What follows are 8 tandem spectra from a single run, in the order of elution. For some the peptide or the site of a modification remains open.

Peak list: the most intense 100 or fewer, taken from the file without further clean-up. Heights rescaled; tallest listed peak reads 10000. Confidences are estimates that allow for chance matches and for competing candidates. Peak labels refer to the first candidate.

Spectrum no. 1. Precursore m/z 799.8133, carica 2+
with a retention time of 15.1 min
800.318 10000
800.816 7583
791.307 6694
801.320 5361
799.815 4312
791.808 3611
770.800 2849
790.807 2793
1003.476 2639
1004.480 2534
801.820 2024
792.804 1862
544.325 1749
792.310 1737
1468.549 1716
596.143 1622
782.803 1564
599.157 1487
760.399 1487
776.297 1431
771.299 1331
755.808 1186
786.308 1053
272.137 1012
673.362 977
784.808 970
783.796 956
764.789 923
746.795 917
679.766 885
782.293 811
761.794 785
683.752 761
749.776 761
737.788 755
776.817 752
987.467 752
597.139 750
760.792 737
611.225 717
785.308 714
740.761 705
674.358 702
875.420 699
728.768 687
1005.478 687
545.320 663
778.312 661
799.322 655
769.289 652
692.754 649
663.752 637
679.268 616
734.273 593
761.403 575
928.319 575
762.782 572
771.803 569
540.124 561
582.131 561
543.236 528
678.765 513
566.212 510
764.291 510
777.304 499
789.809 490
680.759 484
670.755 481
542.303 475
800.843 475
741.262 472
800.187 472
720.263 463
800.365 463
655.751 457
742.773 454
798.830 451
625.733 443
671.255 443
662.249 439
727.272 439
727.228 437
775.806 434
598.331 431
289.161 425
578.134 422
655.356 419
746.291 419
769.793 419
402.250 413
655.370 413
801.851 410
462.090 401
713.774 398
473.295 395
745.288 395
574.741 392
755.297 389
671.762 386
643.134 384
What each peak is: no ion series assigned
Match: not identified

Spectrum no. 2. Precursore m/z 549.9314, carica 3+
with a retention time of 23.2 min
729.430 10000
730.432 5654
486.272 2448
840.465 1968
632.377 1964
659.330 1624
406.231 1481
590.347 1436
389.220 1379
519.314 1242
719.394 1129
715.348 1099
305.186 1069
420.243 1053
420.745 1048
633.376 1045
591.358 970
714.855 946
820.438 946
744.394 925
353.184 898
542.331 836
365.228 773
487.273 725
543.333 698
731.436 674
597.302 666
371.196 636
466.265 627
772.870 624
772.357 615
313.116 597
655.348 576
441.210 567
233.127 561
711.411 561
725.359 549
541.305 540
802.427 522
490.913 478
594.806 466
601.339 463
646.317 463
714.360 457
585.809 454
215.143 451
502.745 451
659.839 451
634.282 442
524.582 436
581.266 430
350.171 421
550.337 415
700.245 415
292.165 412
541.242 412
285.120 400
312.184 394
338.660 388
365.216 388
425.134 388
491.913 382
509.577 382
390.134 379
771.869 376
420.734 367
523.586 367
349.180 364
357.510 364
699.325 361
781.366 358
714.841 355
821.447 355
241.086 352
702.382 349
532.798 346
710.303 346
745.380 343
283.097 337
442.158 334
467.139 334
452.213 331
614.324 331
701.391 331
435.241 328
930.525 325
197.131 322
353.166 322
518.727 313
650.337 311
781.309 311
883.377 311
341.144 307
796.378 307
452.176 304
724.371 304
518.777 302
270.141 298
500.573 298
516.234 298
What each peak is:
  305.19 y3+
  406.23 y4+
  519.31 y5+
  590.35 y6+
  719.39 y7+
  820.44 y8+
  594.81 y11++
  659.33 y12++
  700.25 b6+
  701.39 y7-H2O+
  802.43 y8-H2O+
  930.53 y9-H2O+
  466.27 y9-NH3++
  585.81 y11-H2O++
  650.34 y12-H2O++
  714.36 y13-H2O++
  714.84 y13-NH3++
  313.12 b3-H2O+
  442.16 b4-H2O+
  821.45 y8+ iso1
Match: DSQEE[Dehydrated]EKTEALTSAK [unlikely]; alternatively DSQEEE[Dehydrated]KTEALTSAK [unlikely]; alternatively DSQEEEKT[Dehydrated]EALTSAK [unlikely]; alternatively DSQE[Dehydrated]EEKTEALTSAK [unlikely]

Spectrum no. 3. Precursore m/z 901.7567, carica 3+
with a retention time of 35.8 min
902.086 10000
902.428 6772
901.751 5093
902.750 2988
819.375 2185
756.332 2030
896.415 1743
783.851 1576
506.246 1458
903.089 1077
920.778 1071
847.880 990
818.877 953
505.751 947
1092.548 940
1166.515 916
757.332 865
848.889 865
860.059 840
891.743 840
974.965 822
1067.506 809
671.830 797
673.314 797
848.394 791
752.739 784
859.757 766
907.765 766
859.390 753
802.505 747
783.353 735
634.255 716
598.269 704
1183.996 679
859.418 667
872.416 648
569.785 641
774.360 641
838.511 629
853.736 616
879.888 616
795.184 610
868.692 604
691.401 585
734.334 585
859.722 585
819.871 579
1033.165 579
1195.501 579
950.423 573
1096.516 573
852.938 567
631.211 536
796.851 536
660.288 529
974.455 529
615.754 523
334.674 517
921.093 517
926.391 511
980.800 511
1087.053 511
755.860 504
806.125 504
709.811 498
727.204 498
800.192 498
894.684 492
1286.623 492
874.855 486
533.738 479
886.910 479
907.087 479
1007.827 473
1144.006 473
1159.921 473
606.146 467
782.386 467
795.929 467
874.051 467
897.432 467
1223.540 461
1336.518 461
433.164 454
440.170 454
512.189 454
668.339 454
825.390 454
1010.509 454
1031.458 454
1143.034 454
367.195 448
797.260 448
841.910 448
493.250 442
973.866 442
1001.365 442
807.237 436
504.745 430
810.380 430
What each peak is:
  1010.51 y11+
  505.75 y11++
  1067.51 y12+
  569.79 y13++
  671.83 y15++
  755.86 y17++
  974.46 y22++
  756.33 b8+
  926.39 b10+
  709.81 b16++
  783.35 b17++
  818.88 b18++
  1166.52 b26++
  782.39 y9-H2O+
  896.42 y10-NH3+
  774.36 b17-H2O++
  886.91 b20-H2O++
  901.75 precursor+++
  757.33 b8+ iso1
  902.09 precursor+++ iso1
  902.43 precursor+++ iso2
  974.97 y22++ iso1
Match: GAP[Oxidation]GDRGEP[Oxidation]GPP[Oxidation]GPAGFAGPP[Oxidation]GADGQPGAK [unlikely]; alternatively GAP[Oxidation]GDRGEP[Oxidation]GPP[Oxidation]GPAGFAGPPGADGQP[Oxidation]GAK [unlikely]

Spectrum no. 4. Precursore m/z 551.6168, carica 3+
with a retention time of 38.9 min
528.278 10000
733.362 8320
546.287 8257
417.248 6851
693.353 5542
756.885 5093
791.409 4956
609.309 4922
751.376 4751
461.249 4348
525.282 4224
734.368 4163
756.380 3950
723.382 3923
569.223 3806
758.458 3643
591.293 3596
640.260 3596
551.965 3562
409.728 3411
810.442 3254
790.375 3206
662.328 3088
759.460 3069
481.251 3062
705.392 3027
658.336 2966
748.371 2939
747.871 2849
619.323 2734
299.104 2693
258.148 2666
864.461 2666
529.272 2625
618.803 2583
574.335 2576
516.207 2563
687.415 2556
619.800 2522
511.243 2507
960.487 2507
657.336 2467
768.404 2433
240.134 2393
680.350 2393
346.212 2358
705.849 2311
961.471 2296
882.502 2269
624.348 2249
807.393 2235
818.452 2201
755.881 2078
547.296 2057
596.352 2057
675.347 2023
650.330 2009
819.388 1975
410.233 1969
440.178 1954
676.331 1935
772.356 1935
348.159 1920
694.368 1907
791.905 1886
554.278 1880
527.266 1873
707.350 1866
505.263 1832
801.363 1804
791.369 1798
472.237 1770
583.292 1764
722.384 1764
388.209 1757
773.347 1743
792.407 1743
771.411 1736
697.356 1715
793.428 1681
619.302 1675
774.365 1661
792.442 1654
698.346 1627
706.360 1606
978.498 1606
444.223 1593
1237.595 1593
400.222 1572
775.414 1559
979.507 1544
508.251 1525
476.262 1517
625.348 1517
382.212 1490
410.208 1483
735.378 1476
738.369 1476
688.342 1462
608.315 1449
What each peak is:
  346.21 y3+
  417.25 y4+
  546.29 y5+
  693.35 y6+
  807.39 y7+
  755.88 y13++
  791.41 y14++
  650.33 b6+
  733.36 b7+
  960.49 b9+
  554.28 b10++
  618.80 b11++
  258.15 y2-NH3+
  400.22 y4-NH3+
  528.28 y5-H2O+
  675.35 y6-H2O+
  676.33 y6-NH3+
  790.38 y7-NH3+
  472.24 b9-NH3++
  508.25 internal TSRY
  547.30 y5+ iso1
  619.30 b11++ iso1
  619.80 b11++ iso2
  734.37 b7+ iso1
  791.91 y14++ iso1
  792.41 y14++ iso2
Match: AATSRYT[Dehydrated]LNFEAAQK [possible]; alternatively AAT[Dehydrated]SRYTLNFEAAQK [unlikely]; alternatively AATS[Dehydrated]RYTLNFEAAQK [unlikely]

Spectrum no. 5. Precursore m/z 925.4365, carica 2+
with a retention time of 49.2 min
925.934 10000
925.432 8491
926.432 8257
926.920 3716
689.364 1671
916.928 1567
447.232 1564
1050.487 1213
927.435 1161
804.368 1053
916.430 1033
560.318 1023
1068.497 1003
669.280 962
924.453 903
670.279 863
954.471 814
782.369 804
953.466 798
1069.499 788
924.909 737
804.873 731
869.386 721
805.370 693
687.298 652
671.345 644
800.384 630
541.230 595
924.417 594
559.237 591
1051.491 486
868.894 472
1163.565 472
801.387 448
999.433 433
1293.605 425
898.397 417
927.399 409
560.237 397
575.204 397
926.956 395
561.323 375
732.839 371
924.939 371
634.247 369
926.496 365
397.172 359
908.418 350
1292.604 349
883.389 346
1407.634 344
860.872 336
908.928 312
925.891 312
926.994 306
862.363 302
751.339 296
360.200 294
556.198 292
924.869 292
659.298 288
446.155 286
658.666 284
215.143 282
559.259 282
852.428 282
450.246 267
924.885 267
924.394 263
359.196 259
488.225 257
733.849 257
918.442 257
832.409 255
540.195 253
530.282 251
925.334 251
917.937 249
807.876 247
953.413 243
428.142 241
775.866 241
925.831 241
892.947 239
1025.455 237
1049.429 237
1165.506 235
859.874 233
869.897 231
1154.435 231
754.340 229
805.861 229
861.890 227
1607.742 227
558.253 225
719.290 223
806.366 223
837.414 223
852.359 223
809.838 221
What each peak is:
  360.20 y4+
  447.23 y5+
  560.32 y6+
  689.36 y7+
  852.43 y8+
  953.47 y9+
  1050.49 y10+
  1163.57 y11+
  775.87 y15++
  1607.74 y16+
  804.37 y16++
  868.89 y17++
  559.24 b6+
  687.30 b7+
  800.38 b8+
  671.35 y7-H2O+
  859.87 y17-H2O++
  541.23 b6-H2O+
  669.28 b7-H2O+
  782.37 b8-H2O+
  215.14 a2+
  659.30 a7+
  916.43 precursor-H2O++
  916.93 precursor-NH3++
  925.43 precursor++
  560.24 b6+ iso1
  561.32 y6+ iso1
  801.39 b8+ iso1
  804.87 y16++ iso1
  805.37 y16++ iso2
  925.93 precursor++ iso1
  926.43 precursor++ iso2
  954.47 y9+ iso1
  1051.49 y10+ iso1
Match: IEGSGDQID[Dehydrated]TYELSGGAR [possible]; alternatively IEGS[Dehydrated]GDQIDTYELSGGAR [unlikely]; alternatively IEGSGD[Dehydrated]QIDTYELSGGAR [unlikely]
Species: Homo sapiens

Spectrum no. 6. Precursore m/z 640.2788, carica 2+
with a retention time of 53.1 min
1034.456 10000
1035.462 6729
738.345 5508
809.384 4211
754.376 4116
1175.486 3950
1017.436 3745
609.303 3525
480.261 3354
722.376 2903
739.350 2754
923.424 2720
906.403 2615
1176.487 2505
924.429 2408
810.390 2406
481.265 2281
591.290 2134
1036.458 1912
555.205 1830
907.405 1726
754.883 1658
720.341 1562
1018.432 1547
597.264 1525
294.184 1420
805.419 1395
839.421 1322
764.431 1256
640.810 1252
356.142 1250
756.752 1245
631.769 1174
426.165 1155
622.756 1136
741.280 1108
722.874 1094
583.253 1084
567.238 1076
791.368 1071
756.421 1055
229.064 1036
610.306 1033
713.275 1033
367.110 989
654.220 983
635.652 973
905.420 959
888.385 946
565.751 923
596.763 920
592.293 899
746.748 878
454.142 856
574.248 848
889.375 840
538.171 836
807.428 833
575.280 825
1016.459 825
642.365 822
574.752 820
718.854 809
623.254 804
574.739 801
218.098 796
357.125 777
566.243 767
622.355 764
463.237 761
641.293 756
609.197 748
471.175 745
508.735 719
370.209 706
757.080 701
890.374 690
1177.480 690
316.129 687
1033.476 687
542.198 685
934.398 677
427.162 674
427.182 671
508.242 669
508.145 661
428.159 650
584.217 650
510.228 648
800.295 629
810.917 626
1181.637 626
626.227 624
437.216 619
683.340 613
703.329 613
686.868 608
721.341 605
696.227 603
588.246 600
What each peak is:
  294.18 y2+
  480.26 y3+
  609.30 y4+
  738.35 y5+
  809.38 y6+
  923.42 y7+
  1034.46 y8+
  583.25 y9++
  357.13 b3+
  542.20 b5+
  800.30 b7+
  463.24 y3-NH3+
  591.29 y4-H2O+
  720.34 y5-H2O+
  791.37 y6-H2O+
  905.42 y7-H2O+
  906.40 y7-NH3+
  1016.46 y8-H2O+
  1017.44 y8-NH3+
  574.25 y9-H2O++
  574.74 y9-NH3++
  229.06 b2-NH3+
  454.14 b4-NH3+
  654.22 b6-NH3+
  218.10 a2+
  631.77 precursor-NH3++
  316.13 internal EW
  426.17 internal Q[Ammonia-loss]NAE
  428.16 internal MQ[Ammonia-loss]NA
  481.27 y3+ iso1
  574.75 y9-H2O++ iso1
  592.29 y4-H2O+ iso1
  610.31 y4+ iso1
  721.34 y5-H2O+ iso1
  739.35 y5+ iso1
  810.39 y6+ iso1
  907.41 y7-NH3+ iso1
  924.43 y7+ iso1
  1018.43 y8-NH3+ iso1
  1035.46 y8+ iso1
  1036.46 y8+ iso2
Match: NMQ[Ammonia-loss]NAEEWFK [possible]; alternatively NMQN[Ammonia-loss]AEEWFK [unlikely]

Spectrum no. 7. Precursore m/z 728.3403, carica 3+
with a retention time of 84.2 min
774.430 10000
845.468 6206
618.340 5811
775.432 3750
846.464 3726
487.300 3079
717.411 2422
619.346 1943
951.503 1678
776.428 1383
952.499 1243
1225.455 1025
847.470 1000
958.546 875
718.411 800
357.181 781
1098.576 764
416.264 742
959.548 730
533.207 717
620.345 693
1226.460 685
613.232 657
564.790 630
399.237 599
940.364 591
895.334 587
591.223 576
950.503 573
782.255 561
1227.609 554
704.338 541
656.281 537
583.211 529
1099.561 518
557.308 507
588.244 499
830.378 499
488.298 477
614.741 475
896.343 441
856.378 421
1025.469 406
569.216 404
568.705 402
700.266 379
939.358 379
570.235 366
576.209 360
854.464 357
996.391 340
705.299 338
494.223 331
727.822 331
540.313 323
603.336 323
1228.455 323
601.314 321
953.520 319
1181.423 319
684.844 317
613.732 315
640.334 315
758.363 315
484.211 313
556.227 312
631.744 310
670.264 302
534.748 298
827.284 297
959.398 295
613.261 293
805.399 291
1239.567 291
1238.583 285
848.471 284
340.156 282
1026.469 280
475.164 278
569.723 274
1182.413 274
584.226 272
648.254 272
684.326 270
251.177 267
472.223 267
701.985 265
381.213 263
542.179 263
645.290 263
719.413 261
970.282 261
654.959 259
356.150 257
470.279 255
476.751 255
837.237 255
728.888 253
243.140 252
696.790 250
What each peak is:
  416.26 y3+
  487.30 y4+
  618.34 y5+
  717.41 y6+
  774.43 y7+
  845.47 y8+
  958.55 y9+
  939.36 b8+
  996.39 b9+
  1225.46 b11+
  399.24 y3-NH3+
  470.28 y4-NH3+
  601.31 y5-NH3+
  1227.61 y12-NH3+
  619.35 y5+ iso1
  620.35 y5+ iso2
  718.41 y6+ iso1
  719.41 y6+ iso2
  775.43 y7+ iso1
  846.46 y8+ iso1
  847.47 y8+ iso2
  848.47 y8+ iso3
  959.55 y9+ iso1
  1226.46 b11+ iso1
Match: VIESTQDLGNDLAGVMALQR with an iron(III) ion in place of three protons (+52.911 Da) (unlocalised) [possible]

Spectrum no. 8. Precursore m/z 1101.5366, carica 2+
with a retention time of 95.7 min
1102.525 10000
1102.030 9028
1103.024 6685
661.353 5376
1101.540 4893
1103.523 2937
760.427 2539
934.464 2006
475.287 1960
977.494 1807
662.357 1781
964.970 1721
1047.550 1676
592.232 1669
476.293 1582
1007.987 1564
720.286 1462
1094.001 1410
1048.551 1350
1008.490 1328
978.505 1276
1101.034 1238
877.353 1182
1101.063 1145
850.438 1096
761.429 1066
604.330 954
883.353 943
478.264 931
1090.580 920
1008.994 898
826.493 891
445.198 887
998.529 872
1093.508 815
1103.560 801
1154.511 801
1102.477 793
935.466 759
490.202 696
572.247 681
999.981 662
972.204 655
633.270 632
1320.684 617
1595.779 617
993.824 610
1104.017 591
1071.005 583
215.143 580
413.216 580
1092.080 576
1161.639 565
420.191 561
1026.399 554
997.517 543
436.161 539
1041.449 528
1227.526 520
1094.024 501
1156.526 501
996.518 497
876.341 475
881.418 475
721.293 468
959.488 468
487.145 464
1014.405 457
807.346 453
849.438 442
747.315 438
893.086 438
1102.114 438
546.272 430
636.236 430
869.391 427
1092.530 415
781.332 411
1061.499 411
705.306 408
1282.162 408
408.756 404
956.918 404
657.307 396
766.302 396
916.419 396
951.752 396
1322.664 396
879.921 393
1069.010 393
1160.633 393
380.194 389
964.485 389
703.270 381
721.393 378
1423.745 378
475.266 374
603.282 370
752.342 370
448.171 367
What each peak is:
  475.29 y5+
  604.33 y6+
  661.35 y7+
  760.43 y8+
  934.46 y9+
  1047.55 y10+
  1160.63 y11+
  1595.78 y14+
  964.49 y17++
  1007.99 y18++
  1041.45 b9+
  1154.51 b10+
  1092.53 precursor-NH3++
  1101.03 precursor++
  436.16 internal C[Propionamide]FN
  662.36 y7+ iso1
  761.43 y8+ iso1
  935.47 y9+ iso1
  1008.49 y18++ iso1
  1008.99 y18++ iso2
  1048.55 y10+ iso1
  1101.54 precursor++ iso1
  1161.64 y11+ iso1
Match: SVSQGFC[Propionamide]FNILC[Propionamide]VGETGLGK isolated at M+1 [probable]
Calculated monoisotopic mass: 2200.0657 Da
Intensity explained: 31%
Species: Homo sapiens
Order not shown by the fragments: S1-V2, Q4-F6, C7-N9, T16-K20

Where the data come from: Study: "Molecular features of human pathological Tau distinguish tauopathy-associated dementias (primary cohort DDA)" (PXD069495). Sample from Homo sapiens. Sample conditions: material: cerebral cortex; clinical group: Alzheimer disease; extract: sarkosyl-insoluble fraction. The digestion used trypsin. Instrument | timsTOF Pro.